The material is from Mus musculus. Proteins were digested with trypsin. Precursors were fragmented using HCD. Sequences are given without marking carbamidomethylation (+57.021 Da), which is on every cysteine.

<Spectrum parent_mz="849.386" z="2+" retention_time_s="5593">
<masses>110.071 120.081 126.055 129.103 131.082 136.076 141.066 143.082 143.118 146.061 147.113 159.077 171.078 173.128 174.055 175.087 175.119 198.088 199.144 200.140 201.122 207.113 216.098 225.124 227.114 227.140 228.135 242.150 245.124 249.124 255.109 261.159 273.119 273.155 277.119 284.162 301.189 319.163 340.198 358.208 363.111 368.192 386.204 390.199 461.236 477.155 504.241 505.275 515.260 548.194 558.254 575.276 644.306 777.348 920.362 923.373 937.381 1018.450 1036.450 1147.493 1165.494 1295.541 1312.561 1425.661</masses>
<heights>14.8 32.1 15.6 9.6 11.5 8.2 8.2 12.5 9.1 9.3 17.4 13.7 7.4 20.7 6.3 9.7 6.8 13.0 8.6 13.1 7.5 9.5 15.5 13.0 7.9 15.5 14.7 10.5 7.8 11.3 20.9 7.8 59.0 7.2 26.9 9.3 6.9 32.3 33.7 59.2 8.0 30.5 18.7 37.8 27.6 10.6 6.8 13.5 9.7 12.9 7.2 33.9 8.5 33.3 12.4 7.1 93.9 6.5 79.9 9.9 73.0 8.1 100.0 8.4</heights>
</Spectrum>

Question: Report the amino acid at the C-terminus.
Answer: K = lysine.

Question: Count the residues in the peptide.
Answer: The peptide has 16 residues.

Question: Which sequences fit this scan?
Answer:
#1 GTGGIFEVCW(+15.99)NAAGDK: very likely

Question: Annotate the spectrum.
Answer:
1312.56 y11
937.38 y8
1036.45 y9
1165.49 y10
358.21 a5
273.12 b4
390.20 y4
575.28 y6
777.35 y7
319.16 y3
120.08 imm. F
368.19 b5-18
461.24 y5
277.12 int FE
255.11 b4-18
386.20 b5
147.11 y1
216.10 b3
228.14 int GGI
159.08 b2
198.09 b3-18
548.19 int CW(+15.99)NA
143.08 int AA
920.36 y8-17
131.08 a2
249.12 int FE-28
477.16 int CW(+15.99)N
1147.49 y10-18
515.26 b6-18
129.10 y1-18
644.31 b7-18
1425.66 y12
141.07 b2-18
1295.54 y11-17
363.11 int CW(+15.99)
261.16 int IF
245.12 a4
558.25 y6-17
1018.45 y9-18